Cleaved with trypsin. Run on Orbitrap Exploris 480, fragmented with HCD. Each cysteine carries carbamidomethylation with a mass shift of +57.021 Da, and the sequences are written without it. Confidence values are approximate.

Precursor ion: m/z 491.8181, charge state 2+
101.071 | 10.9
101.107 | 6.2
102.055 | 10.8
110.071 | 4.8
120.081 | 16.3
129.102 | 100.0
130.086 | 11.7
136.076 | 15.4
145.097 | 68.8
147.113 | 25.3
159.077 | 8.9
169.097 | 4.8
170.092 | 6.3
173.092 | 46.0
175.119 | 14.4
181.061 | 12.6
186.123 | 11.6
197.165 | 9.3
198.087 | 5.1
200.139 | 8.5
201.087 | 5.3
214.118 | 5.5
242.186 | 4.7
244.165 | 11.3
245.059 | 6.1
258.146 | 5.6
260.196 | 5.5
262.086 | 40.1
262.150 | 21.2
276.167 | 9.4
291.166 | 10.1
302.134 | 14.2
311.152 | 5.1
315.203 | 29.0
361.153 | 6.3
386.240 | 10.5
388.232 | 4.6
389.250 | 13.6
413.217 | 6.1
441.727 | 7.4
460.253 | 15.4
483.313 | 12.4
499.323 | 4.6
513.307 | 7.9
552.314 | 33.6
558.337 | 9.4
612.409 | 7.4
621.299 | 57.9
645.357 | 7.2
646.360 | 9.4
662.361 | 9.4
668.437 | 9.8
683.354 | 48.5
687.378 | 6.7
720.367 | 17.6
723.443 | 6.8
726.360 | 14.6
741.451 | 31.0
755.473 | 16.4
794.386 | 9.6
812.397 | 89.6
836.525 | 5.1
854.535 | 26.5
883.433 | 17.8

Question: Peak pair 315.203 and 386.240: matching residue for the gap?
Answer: The peaks are 71.037 apart, matching alanine (A) with residue mass 71.037.

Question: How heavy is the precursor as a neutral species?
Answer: M = (m/z − 1.00728) × 2 = 981.622 Da.

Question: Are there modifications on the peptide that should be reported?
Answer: No modification to report.

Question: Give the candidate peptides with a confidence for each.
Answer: KIELLAPAK
ID confidence: 0.99

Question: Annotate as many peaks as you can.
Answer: a1 at 101.107 | E immonium at 102.055 | y1-H2O at 129.102 | y1-NH3 at 130.086 | y1 at 147.113 | y2-H2O at 200.139 | b2 at 242.186 | y3 at 315.203 | y4 at 386.240 | y5 at 499.323 | y6 at 612.409 | b6 at 668.437 | y7-H2O at 723.443 | y7 at 741.451 | b8 at 836.525 | y8 at 854.535
Probable co-eluting peptide: TAEMYLTR (2+, m/z 492.74): b2 at 173.092 | y1 at 175.119 | y2 at 276.167 | b3 at 302.134 | y3 at 389.250 | y4 at 552.314 | y5 at 683.354 | y6 at 812.397 | y7 at 883.433